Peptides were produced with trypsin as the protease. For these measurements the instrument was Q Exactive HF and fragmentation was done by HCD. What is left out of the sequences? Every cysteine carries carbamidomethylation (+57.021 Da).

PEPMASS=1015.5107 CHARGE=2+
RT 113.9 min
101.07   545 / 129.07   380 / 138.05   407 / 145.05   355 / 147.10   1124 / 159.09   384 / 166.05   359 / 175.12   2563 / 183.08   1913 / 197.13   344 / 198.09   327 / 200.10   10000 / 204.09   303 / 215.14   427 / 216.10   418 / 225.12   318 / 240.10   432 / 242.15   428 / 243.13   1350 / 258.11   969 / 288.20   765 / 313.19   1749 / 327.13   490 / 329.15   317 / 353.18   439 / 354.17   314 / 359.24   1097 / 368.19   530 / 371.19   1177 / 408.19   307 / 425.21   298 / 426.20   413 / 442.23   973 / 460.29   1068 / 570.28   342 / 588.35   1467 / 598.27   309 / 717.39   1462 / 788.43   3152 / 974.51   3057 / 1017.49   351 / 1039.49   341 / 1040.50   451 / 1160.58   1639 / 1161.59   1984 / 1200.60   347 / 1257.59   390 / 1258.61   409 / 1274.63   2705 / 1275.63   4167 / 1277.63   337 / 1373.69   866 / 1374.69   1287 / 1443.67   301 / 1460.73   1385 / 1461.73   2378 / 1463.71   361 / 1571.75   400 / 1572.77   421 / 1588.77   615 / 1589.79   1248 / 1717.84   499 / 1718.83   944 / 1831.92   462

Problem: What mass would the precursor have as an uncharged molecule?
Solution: That works out to 2029.007 Da: (m/z − 1.00728) × 2.

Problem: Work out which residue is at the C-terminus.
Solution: Arginine, symbol R.

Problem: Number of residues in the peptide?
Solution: 17 amino acid residues.

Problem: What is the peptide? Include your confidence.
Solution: AQIEQSVNWWAEQTAIR - near certain

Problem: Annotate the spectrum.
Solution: 101.07 is immonium Q; 159.09 is immonium W; 175.12 is y1; 183.08 is b2-NH3; 198.09 is internal QS-H2O; 200.10 is b2; 215.14 is internal IE-CO; 216.10 is internal QS; 225.12 is internal IE-H2O; 240.10 is internal EQ-H2O; 242.15 is internal QI; 243.13 is internal IE; 258.11 is internal EQ; 288.20 is y2; 313.19 is b3; 329.15 is internal AEQ; 353.18 is internal QIE-H2O; 359.24 is y3; 371.19 is internal QIE; 425.21 is b4-NH3; 442.23 is b4; 460.29 is y4; 588.35 is y5; 717.39 is y6; 788.43 is y7; 974.51 is y8; 1039.49 is b9-NH3; 1160.58 is y9; 1161.59 is y9 iso1; 1257.59 is y10-NH3; 1274.63 is y10; 1275.63 is y10 iso1; 1373.69 is y11; 1374.69 is y11 iso1; 1460.73 is y12; 1461.73 is y12 iso1; 1717.84 is y14; 1718.83 is y14 iso1